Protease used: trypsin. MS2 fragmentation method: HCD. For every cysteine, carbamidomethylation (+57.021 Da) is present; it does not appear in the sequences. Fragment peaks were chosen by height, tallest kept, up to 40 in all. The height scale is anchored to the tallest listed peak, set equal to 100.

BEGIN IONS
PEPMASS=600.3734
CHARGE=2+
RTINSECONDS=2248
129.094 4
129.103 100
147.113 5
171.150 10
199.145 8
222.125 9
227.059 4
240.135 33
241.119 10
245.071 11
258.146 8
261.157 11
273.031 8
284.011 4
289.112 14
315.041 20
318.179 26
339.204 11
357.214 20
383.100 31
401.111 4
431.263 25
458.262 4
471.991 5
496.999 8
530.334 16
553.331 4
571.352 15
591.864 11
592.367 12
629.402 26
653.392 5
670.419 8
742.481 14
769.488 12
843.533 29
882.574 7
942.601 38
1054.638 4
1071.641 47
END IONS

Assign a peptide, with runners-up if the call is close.
KEVTIVVLGNK
Confidence: 99%

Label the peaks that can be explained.
y1-H2O+ at 129.103 | y1+ at 147.113 | int. VV-CO at 171.150 | int. VV at 199.145 | b2-H2O+ at 240.135 | b2-NH3+ at 241.119 | b2+ at 258.146 | y2+ at 261.157 | y3+ at 318.179 | b3-H2O+ at 339.204 | b3+ at 357.214 | y4+ at 431.263 | b4+ at 458.262 | y5+ at 530.334 | b5-H2O+ at 553.331 | b5+ at 571.352 | p-NH3++ at 591.864 | p-NH3++ iso1 at 592.367 | y6+ at 629.402 | b6-NH3+ at 653.392 | b6+ at 670.419 | y7+ at 742.481 | b7+ at 769.488 | y8+ at 843.533 | b8+ at 882.574 | y9+ at 942.601 | y10+ at 1071.641

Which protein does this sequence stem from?
NF-kappa-B inhibitor-interacting Ras-like protein 2 (NKIRAS2, Q9NYR9), residues 111 to 121.